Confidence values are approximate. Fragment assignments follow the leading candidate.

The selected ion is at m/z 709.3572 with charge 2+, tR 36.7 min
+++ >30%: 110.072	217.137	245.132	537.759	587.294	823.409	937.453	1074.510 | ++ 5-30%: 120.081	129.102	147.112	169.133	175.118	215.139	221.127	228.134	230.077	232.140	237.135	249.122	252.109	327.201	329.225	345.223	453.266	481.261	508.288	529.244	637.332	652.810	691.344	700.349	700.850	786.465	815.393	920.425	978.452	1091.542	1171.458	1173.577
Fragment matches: 175.118 is y1; 232.140 is y2; 345.223 is y3; 508.288 is y4; 637.332 is y5; 823.409 is y6; 937.453 is y7; 1074.510 is y8; 537.759 is y8^2; 1173.577 is y9; 587.294 is y9^2; 652.810 is y10^2; 245.132 is b2; 481.261 is b4; 920.425 is y7-17; 529.244 is y8-17^2; 217.137 is a2; 453.266 is a4; 700.349 is parent-18^2; 237.135 is VH internal; 252.109 is HN internal; 110.072 is imm H; 700.850 is parent-18^2 iso1
Top hit: LMVHNWEYLGR
Confidence in the match: almost certain, 99%
Modifications: none
Elemental formula: C65H96N18O16S
Monoisotopic mass: 1416.6972 Da
Bond coverage: 10 of 10
Observed mass: 1416.700 Da
Residues whose order the peaks leave open: none

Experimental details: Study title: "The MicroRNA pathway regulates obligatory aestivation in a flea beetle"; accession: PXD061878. Source species: Psylliodes chrysocephalus. Sample details: material: whole body, adult females (pool of 4). enzyme=trypsin. Instrument: Q Exactive (fragmentation by HCD).